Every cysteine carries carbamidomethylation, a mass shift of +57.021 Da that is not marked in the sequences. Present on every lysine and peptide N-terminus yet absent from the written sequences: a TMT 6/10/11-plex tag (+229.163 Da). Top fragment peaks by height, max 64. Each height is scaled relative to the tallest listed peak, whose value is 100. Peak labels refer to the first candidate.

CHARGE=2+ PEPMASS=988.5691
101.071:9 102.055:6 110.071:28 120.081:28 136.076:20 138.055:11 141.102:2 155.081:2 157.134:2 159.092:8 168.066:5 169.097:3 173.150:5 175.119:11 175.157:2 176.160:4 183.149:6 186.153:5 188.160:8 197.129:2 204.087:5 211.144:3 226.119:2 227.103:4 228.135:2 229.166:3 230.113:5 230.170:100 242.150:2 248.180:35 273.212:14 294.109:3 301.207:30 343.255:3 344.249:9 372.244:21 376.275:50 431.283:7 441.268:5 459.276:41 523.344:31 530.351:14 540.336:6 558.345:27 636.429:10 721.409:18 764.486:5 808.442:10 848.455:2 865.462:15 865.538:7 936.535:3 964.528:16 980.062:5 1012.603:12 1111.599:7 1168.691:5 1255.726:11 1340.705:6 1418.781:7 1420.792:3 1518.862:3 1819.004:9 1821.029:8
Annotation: 376.275 -> y1 +K; 523.344 -> y2 +F; 636.429 -> y3 +I; 764.486 -> y4 +Q; 865.538 -> y5 +T; 1012.603 -> y6 +F; 1168.691 -> y8 +GV; 1255.726 -> y9 +S; 1418.781 -> y10 +Y; 301.207 -> b1 +A; 372.244 -> b2 +A; 459.276 -> b3 +S; 558.345 -> b4 +V; 721.409 -> b5 +Y; 808.442 -> b6 +S; 865.462 -> b7 +G; 964.528 -> b8 +V; 1111.599 -> b9 +F; 1340.705 -> b11 +TQ; 441.268 -> b3-H2O; 540.336 -> b4-H2O; 273.212 -> a1; 344.249 -> a2; 431.283 -> a3; 530.351 -> a4; 936.535 -> a8; 980.062 -> prec-NH3(2+); 230.113 -> TQ internal; 242.150 -> QI internal; 101.071 -> imm. Q; 120.081 -> imm. F; 136.076 -> imm. Y; 230.170 -> whole tag
Top hit: AASVYSGVFTQIFK (very high, 99%)
PTMs: only the fixed ones
Chemical formula: C88[13C]8H148N18[15N]2O24
Matched intensity: 74%
Bonds covered: 13 of 13
Order not shown by the fragments: none

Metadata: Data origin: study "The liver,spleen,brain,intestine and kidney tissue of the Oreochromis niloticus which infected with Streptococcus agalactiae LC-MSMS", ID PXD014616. The sample is from Oreochromis niloticus niloticus. Sample conditions: fraction: 10. Digestion protease: trypsin. Note that the data were acquired on Q Exactive with HCD fragmentation.